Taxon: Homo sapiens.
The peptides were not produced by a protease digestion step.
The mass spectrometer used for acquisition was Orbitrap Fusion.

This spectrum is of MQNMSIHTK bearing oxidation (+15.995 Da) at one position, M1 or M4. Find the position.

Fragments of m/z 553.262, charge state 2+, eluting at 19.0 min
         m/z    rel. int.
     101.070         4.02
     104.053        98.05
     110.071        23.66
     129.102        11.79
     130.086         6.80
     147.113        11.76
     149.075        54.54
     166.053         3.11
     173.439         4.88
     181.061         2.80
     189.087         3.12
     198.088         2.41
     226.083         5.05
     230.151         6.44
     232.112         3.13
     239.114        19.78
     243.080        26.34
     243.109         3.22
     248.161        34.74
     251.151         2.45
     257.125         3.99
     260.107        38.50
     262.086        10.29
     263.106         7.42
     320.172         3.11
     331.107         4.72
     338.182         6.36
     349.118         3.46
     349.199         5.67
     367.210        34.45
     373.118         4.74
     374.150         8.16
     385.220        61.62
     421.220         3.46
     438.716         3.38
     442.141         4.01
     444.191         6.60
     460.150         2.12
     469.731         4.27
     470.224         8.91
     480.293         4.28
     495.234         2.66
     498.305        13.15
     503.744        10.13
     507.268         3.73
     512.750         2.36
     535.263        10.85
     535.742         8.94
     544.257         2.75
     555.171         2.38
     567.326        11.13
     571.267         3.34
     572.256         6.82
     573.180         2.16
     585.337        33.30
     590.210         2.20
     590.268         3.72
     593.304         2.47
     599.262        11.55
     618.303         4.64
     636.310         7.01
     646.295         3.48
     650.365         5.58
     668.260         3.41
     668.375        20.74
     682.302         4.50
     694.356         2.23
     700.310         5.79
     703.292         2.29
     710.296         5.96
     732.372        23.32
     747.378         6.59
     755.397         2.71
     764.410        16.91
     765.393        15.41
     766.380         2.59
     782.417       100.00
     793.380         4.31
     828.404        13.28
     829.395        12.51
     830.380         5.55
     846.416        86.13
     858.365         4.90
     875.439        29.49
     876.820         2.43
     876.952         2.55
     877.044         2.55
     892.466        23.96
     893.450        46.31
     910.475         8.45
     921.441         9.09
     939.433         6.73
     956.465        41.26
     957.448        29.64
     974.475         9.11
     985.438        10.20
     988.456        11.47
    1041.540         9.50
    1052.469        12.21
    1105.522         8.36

M4 fits b2 at 260.107, y6 at 732.372 and y7 at 846.416; the alternative, M1, fails to. The peptide is MQNM[+15.9949]SIHTK; the site is M4.

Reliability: 99%
Annotated peaks: y1 (147.113); y2 (248.161); y3 (385.220); y4 (498.305); y5 (585.337); y6 (732.372); y7 (846.416); y8 (974.475); b2 (260.107); b3 (374.150); b7 (858.365); y1-H2O (129.102); y1-NH3 (130.086); y2-H2O (230.151); y3-H2O (367.210); y4-H2O (480.293); y5-H2O (567.326); y6-CH4SO (668.375); y7-CH4SO (782.417); y7-H2O (828.404); y7-NH3 (829.395); y8-CH4SO (910.475); y8-H2O (956.465); y8-NH3 (957.448); b2-NH3 (243.080); b5-H2O (590.210); b6-H2O (703.292); a2 (232.112); precursor-H2O(2+) (544.257); precursor (1105.522); int HT (239.114); int QN (243.109); int IH (251.151); int NM[+15.9949] (262.086); int SIH-H2O (320.172); int NM[+15.9949]S-H2O (331.107); int SIH (338.182); int NM[+15.9949]S (349.118); imm(Q) (101.070); imm(M) (104.053); imm(H) (110.071)